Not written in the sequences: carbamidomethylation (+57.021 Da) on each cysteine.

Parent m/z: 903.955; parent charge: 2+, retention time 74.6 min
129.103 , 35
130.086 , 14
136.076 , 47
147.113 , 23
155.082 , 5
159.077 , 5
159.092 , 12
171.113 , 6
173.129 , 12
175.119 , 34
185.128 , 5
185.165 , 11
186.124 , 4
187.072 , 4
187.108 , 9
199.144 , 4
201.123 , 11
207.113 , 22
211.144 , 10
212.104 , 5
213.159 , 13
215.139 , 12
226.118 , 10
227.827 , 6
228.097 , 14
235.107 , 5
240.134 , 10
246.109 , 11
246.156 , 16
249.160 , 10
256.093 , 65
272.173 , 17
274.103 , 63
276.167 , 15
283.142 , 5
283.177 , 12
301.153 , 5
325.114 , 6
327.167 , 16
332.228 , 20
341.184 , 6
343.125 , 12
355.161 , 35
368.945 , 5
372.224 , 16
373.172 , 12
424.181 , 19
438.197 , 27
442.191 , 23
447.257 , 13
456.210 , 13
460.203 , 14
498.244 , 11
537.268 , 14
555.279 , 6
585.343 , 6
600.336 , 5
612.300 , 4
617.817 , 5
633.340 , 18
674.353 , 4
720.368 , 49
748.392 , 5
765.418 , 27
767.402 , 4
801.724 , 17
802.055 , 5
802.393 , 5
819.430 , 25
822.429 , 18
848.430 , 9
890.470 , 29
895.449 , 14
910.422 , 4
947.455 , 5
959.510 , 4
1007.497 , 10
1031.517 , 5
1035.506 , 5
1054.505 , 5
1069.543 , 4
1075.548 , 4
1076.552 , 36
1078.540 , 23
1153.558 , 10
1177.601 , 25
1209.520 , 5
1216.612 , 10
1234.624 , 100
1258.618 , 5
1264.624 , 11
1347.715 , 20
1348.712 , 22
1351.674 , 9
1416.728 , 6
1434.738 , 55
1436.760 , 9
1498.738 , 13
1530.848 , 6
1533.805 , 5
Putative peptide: DGTVSLGTWAVSWDGKK
ID confidence: near certain, 99%
Other possibilities: -
Chemical formula: C81H123N21O26 | Calculated monoisotopic mass: 1805.8948 Da | Matched intensity: 56% | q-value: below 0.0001 | From protein: prolyl oligopeptidase (pep, Q1DAS8) | Observed mass: 1805.895 Da
Annotation: 147.113 y1 +K | 332.228 y3 +GK | 447.257 y4 +D | 633.340 y5 +W | 720.368 y6 +S | 819.430 y7 +V | 890.470 y8 +A | 1076.552 y9 +W | 1177.601 y10 +T | 1234.624 y11 +G | 617.817 y11²⁺ | 1347.715 y12 +L | 674.353 y12²⁺ | 1434.738 y13 +S | 1533.805 y14 +V | 767.402 y14²⁺ | 274.103 b3 +DGT | 373.172 b4 +V | 460.203 b5 +S | 129.103 y1-H2O | 130.086 y1-NH3 | 1216.612 y11-H2O | 1416.728 y13-H2O | 256.093 b3-H2O | 355.161 b4-H2O | 442.191 b5-H2O | 555.279 b6-H2O | 612.300 b7-H2O | 1069.543 b11-H2O | 246.109 a3 | 895.449 parent-NH3²⁺ | 159.077 int GT | 171.113 int LG | 173.129 int TV-CO | 186.124 int GK | 187.108 int VS | 201.123 int TV | 301.153 int DGK | 159.092 immonium W | 1348.712 y12+i

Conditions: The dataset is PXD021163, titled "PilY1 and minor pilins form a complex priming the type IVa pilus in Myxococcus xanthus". Sample species: Myxococcus xanthus DK 1622. Proteolysis was carried out with trypsin. Instrument of acquisition: Q Exactive.